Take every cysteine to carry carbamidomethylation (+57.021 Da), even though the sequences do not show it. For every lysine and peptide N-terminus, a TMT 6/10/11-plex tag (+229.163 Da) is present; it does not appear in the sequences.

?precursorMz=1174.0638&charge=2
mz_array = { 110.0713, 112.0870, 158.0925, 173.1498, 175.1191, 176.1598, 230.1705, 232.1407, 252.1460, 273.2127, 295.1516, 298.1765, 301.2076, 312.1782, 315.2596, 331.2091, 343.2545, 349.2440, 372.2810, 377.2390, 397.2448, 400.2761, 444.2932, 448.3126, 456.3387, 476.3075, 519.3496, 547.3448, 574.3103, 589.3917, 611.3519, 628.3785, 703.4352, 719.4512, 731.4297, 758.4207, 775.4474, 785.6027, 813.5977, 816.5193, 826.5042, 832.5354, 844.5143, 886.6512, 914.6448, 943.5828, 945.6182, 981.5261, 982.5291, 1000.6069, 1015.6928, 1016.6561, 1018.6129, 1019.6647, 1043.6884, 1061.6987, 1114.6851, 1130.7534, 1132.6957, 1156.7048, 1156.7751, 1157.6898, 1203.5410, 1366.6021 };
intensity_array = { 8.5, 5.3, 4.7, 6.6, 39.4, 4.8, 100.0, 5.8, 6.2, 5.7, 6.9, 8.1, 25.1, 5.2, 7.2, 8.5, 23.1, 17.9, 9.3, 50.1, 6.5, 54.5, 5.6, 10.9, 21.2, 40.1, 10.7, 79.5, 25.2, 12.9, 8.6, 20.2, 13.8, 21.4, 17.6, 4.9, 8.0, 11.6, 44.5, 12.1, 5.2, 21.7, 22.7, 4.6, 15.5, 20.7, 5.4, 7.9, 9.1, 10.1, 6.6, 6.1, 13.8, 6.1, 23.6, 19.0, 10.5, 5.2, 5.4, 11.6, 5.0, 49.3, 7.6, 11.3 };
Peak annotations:
230.1705 → cleaved tag
377.2390 → b_1+
476.3075 → b_2+
175.1191 → y_1+
574.3103 → y_4+
349.2440 → a_1+
703.4352 → b_4+
589.3917 → b_3+
1366.6021 → y_11+
448.3126 → a_2+
982.5291 → b_6+ M+1
110.0713 → Imm-H
981.5261 → b_6+
1203.5410 → y_10+
295.1516 → y_2-NH3+
112.0870 → Imm-R-NH3
312.1782 → y_2+
158.0925 → y_1-NH3+
Candidate sequences: {"FVINYDYPNSSEDYVHR": "near certain, 99%"}
Cleavages seen: 9 of 16
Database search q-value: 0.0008
Source protein: Probable ATP-dependent RNA helicase DDX17 (DDX17, Q92841)
Location: 489-505
Taxon: Homo sapiens
Measured neutral mass: 2346.113 Da
Residues the ladder does not order: Y5-D6, P8-D13, Y14-V15

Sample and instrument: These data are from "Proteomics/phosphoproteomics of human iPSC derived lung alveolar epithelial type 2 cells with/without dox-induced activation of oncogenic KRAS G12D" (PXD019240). Organism(s): Homo sapiens. Conditions of this sample: strain: iPSC line with NKX2-1 GFP and SFTPC tdTomato reporters; material: iPSC-derived alveolar epithelial type 2 cells; genotype: doxycycline-inducible KRAS G12D in AAVS1; extract: whole proteome; tmt mix: doxycycline vs vehicle. Peptides were generated by digestion with trypsin. The experiment used Q Exactive HF-X as its mass spectrometer. Fragment peaks have been charge-reduced to 1+ wherever their charge could be determined.